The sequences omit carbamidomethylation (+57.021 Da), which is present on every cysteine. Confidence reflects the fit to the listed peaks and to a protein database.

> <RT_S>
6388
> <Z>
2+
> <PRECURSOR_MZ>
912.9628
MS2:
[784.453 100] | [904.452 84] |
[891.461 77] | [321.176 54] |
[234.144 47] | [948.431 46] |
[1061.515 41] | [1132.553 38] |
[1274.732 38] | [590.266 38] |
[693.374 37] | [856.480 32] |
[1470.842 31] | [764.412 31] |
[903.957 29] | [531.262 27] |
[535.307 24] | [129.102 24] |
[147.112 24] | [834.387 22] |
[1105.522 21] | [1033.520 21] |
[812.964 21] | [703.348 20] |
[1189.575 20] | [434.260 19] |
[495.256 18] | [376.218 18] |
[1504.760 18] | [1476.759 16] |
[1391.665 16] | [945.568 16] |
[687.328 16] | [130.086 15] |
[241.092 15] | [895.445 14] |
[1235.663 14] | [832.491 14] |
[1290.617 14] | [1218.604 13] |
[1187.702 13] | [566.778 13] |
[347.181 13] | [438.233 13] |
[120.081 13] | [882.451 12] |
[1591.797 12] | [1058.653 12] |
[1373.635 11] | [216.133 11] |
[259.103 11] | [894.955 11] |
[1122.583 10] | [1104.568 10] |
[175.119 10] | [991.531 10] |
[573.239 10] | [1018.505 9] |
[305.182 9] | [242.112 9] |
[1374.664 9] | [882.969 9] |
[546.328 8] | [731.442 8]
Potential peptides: {"[Carbamyl]-FRQDLMNIAGTTLSSK": 0.99}
Calculated monoisotopic mass: 1823.9200 Da; Precursor error: -4.9 ppm; Explained intensity: 60%; From protein: T-complex protein 1 subunit beta (CCT2, P78371); Residues: 155-170; Protein's organism: Homo sapiens; Order not shown by the fragments: F1-R2, Q3-D4
Annotation: 120.081 = Imm-F, 129.102 = y1-H2O, 130.086 = y1-NH3, 147.112 = y1, 216.133 = y2-H2O, 234.144 = y2, 321.176 = y3, 347.181 = b2, 434.260 = y4, 531.262 = b8++, 535.307 = y5, 566.778 = b9++, 573.239 = b4-NH3, 590.266 = b4, 687.328 = b12-H2O++, 693.374 = y7, 703.348 = b5, 764.412 = y8, 834.387 = b6, 903.957 = prec-H2O++, 904.452 = prec-NH3++, 948.431 = b7, 991.531 = y10, 1033.520 = a8, 1061.515 = b8, 1104.568 = y11-H2O, 1122.583 = y11, 1132.553 = b9, 1189.575 = b10, 1235.663 = y12, 1290.617 = b11, 1391.665 = b12, 1476.759 = a13, 1504.760 = b13, 1591.797 = b14

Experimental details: In terms of species, the sample is from Homo sapiens. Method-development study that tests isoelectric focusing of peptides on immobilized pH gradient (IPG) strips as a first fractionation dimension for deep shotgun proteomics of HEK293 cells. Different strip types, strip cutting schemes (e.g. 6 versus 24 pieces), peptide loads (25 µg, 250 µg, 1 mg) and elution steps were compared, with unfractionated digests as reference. Proteins were proteolysed with trypsin. Fragmentation mode: HCD.